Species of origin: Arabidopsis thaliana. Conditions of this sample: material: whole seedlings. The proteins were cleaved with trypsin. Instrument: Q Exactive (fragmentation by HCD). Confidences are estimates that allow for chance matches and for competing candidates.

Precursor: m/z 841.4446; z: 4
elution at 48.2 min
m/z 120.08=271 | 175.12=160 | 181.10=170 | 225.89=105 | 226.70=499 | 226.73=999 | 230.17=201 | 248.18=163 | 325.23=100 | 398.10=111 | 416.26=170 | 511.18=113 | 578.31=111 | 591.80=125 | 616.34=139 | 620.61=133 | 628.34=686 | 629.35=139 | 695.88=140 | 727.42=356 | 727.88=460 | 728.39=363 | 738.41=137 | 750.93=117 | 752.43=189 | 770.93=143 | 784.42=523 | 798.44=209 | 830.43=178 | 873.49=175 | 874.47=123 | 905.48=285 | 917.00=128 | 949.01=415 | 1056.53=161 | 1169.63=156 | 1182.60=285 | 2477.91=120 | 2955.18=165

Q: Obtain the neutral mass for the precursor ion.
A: M = (m/z − 1.00728) × 4 = 3361.749 Da.

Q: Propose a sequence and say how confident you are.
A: (tmt)-M(ox)K(tmt)EEYLEGLLESPTVIEEAVPDQLR [99%]

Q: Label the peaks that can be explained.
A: 175.12: y1 +R, 416.26: y3 +QL, 628.34: y5 +PD, 798.44: y7 +AV, 1056.53: y9 +EE, 1169.63: y10 +I, 578.31: b5^2+, 727.88: b8^2+ +LEG, 784.42: b9^2+ +L, 905.48: b11^2+ +LE, 949.01: b12^2+ +S, 616.34: internal-K(tmt)EE, 230.17: intact tag, 629.35: y5 isotope, 728.39: b8^2+ isotope

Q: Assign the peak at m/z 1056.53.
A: m/z 1056.53 is labelled y9, which refers to the last 9 residues (EEAVPDQLR), charge 1+.